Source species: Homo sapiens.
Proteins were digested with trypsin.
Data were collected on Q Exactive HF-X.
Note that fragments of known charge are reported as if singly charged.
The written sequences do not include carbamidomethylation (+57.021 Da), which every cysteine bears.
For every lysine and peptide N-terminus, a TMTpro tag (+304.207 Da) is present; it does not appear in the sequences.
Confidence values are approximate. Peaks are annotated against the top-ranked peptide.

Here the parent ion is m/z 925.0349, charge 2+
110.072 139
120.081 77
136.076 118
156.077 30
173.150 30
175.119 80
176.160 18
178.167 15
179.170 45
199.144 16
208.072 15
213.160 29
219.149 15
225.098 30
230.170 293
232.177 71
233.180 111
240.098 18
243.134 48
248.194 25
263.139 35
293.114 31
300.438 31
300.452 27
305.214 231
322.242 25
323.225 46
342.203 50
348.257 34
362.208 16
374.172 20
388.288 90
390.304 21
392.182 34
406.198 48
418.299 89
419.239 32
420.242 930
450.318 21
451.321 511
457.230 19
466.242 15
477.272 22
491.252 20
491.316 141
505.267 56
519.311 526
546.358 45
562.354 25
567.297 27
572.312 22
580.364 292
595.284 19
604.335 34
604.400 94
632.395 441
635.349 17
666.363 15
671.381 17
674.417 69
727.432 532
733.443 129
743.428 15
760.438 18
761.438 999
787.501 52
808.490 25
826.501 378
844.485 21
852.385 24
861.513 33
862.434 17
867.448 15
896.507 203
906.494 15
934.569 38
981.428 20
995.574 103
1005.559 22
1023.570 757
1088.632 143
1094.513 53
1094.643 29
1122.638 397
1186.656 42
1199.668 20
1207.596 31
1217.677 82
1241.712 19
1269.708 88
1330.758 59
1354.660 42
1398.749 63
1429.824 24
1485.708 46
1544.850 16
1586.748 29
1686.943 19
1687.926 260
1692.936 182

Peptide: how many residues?
It contains 10 residues.

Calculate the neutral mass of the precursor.
1848.055 Da, where the mass equals 2 times (m/z − 1.00728).

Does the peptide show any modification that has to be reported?
None to report.

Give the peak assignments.
m/z 451.321: y1
m/z 580.364: y2
m/z 727.432: y3
m/z 826.501: y4
m/z 1088.632: y6
m/z 1217.677: y7
m/z 1330.758: y8
m/z 1429.824: y9
m/z 420.242: b1
m/z 519.311: b2
m/z 632.395: b3
m/z 761.438: b4
m/z 1023.570: b6
m/z 1122.638: b7
m/z 1269.708: b8
m/z 1398.749: b9
m/z 562.354: y2-H2O
m/z 808.490: y4-H2O
m/z 1199.668: y7-H2O
m/z 743.428: b4-H2O
m/z 906.494: b5-H2O
m/z 1005.559: b6-H2O
m/z 491.316: a2
m/z 604.400: a3
m/z 733.443: a4
m/z 995.574: a6
m/z 1094.643: a7
m/z 1241.712: a8
m/z 199.144: internal-VV
m/z 213.160: internal-VL
m/z 243.134: internal-LE
m/z 263.139: internal-YV
m/z 293.114: internal-EY
m/z 342.203: internal-VLE
m/z 362.208: internal-YVV
m/z 374.172: internal-EYV-H2O
m/z 392.182: internal-EYV
m/z 406.198: internal-LEY
m/z 491.252: internal-EYVV
m/z 505.267: internal-VLEY
m/z 120.081: immonium F
m/z 136.076: immonium Y
m/z 305.214: whole tag

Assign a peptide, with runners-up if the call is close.
DVLEYVVFEK, probability 0.99

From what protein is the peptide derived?
Large ribosomal subunit protein mL45 (MRPL45, Q9BRJ2), residues 241 to 250.

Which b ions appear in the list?
b1, b2, b3, b4, b6, b7, b8 and b9.